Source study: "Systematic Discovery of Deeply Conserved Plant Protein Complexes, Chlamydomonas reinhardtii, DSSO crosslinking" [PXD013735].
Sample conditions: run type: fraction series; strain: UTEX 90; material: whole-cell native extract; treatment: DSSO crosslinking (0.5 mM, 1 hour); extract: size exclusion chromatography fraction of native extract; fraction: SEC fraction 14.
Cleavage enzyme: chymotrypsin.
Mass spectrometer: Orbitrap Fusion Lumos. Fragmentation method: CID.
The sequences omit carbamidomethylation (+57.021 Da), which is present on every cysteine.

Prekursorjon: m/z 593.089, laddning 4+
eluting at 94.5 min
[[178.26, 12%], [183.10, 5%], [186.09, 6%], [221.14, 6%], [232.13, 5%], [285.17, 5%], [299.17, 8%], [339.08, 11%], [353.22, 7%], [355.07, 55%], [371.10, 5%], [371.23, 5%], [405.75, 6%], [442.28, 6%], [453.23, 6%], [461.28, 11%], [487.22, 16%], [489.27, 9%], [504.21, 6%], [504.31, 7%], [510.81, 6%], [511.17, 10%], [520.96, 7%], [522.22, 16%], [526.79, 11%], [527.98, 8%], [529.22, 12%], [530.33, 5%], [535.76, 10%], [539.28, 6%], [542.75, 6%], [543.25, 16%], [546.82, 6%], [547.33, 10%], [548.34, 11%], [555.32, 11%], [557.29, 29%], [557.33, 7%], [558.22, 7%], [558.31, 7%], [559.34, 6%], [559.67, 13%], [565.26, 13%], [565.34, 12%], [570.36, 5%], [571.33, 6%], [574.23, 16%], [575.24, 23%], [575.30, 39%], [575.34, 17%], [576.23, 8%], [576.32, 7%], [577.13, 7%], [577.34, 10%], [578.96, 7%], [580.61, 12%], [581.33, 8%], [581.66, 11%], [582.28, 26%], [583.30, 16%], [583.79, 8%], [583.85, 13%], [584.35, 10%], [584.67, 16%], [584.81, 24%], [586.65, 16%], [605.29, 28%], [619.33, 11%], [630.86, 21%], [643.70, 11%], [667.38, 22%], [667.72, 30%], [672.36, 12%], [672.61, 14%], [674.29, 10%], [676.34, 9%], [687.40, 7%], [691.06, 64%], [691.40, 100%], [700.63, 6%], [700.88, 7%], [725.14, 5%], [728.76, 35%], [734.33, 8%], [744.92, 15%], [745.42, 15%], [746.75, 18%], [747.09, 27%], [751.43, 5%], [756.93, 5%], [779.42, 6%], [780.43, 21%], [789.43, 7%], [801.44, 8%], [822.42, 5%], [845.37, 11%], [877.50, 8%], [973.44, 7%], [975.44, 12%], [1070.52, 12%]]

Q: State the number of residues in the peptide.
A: The peptide has 23 residues.

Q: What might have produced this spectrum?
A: ANIAAAKAVADIIRTTLGPRSM[Oxidation]L
Posterior probability: 0.99
Close rivals: none

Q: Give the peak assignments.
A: b2 = 186.09; b3 = 299.17; b9++ = 405.75; y21++++ = 546.82; b12++ = 555.32; b17+++ = 565.34; b18+++ = 584.35; y5 = 619.33; y11++ = 630.86; y18+++ = 643.70; y19+++ = 667.38; y19+++ M+1 = 667.72; y6 = 676.34; y12++ = 687.40; y20+++ = 691.06; y20+++ M+1 = 691.40; y21+++ = 728.76; y13++ = 744.92; y13++ M+1 = 745.42; b22+++ = 746.75; b22+++ M+1 = 747.09; y14++ = 780.43; y7 = 789.43